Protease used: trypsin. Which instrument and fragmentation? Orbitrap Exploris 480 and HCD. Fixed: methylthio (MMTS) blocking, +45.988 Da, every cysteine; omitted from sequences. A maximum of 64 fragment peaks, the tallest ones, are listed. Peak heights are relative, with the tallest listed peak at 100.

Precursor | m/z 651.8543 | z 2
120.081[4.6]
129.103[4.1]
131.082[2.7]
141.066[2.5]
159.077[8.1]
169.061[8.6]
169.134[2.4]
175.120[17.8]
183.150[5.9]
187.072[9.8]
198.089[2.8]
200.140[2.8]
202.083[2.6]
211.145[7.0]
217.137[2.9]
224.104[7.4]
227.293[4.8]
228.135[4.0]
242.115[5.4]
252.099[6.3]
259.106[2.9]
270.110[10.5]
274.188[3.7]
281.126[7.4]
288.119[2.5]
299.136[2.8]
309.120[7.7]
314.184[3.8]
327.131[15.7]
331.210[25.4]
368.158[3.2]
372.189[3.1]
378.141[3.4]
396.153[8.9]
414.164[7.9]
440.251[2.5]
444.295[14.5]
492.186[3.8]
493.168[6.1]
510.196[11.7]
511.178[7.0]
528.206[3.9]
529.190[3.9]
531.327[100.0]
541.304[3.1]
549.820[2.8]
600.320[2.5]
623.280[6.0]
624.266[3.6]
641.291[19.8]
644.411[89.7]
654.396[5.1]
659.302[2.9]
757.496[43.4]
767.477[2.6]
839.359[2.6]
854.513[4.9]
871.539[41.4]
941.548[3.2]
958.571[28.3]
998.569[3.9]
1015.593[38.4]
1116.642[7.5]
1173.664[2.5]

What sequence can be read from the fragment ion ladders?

The 2+ precursor ion, m/z 651.8543, has neutral mass 1301.694 Da.

For the y series, read from the C-terminus and start from water plus a proton (19.018):
y1 175.120: +156.102 = R
y2 274.188: +99.068 = V
y3 331.210: +57.022 = G
y4 444.295: +113.085 = L/I
y5 531.327: +87.032 = S
y6 644.411: +113.084 = L/I
y7 757.496: +113.085 = L/I
y8 871.539: +114.043 = N
y9 958.571: +87.032 = S
y10 1015.593: +57.022 = G
y11 1116.642: +101.049 = T
y12 1173.664: +57.022 = G
From the final y ion to the whole peptide (MH+): 129.04 = E

b ladder as read from the N-terminus, with a proton (1.007) as the base:
b(n) 187.072: +186.065 = perhaps W, or A + D, or E + G (order unknown)
b(n) 288.119: +101.047 = T
b(n) 659.302: +371.183 = an unassigned stretch

The peptide assignment is EGTGSNLISLGVR, for which the calculated mass is 1301.694 Da. Note that the steps do not separate L from I.

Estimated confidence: firm
Matched peaks:
175.120 y1+
274.188 y2+
331.210 y3+
444.295 y4+
531.327 y5+
644.411 y6+
757.496 y7+
871.539 y8+
958.571 y9+
1015.593 y10+
1116.642 y11+
1173.664 y12+
187.072 b2+
288.119 b3+
659.302 b7+
314.184 y3-NH3+
854.513 y8-NH3+
941.548 y9-NH3+
998.569 y10-NH3+
549.820 y11-H2O++
169.061 b2-H2O+
270.110 b3-H2O+
327.131 b4-H2O+
414.164 b5-H2O+
528.206 b6-H2O+
529.190 b6-NH3+
641.291 b7-H2O+
159.077 a2+
200.140 int. NL-CO
202.083 int. SN
228.135 int. NL
259.106 int. GSN
372.189 int. GSNL